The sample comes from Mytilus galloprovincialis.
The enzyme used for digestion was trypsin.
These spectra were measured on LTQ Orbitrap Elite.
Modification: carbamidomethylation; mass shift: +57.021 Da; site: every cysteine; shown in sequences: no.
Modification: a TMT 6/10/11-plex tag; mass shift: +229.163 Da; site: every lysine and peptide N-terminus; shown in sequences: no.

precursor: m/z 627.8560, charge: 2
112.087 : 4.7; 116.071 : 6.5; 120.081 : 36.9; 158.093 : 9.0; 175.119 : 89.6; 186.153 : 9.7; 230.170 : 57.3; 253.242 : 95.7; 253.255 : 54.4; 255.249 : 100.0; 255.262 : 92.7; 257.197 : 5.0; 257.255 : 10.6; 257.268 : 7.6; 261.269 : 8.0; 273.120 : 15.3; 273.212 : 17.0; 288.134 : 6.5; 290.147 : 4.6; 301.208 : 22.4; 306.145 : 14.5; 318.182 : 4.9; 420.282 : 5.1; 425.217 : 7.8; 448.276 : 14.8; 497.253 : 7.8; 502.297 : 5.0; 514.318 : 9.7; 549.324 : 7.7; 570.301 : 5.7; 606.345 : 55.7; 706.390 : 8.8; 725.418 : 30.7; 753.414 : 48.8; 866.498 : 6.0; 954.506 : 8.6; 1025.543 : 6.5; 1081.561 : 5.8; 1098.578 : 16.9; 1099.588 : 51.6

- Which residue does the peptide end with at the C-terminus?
  Arginine (R)

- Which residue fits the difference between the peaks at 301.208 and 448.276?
  Gap: 147.068 | Match: phenylalanine (F) | Residue mass: 147.068

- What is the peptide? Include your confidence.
  AFTGFIVDR
ID confidence: 99%
Alternatives: none found

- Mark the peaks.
    175.119 y1
  230.170 cleaved tag
  606.345 b4
  753.414 b5
  120.081 imm(F)
  725.418 a5
  301.208 b1
  273.212 a1
  273.120 y2-17
  448.276 b2
  306.145 internal FTG
  158.093 y1-17
  706.390 y6
  954.506 y8
  549.324 b3
  288.134 internal FTG-18
  866.498 b6
  420.282 a2
  502.297 y4
  318.182 internal GFI
  112.087 imm(R-17)
  290.147 y2

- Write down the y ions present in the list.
  y1, y2, y4, y6 and y8.

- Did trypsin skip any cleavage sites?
  Count: 0.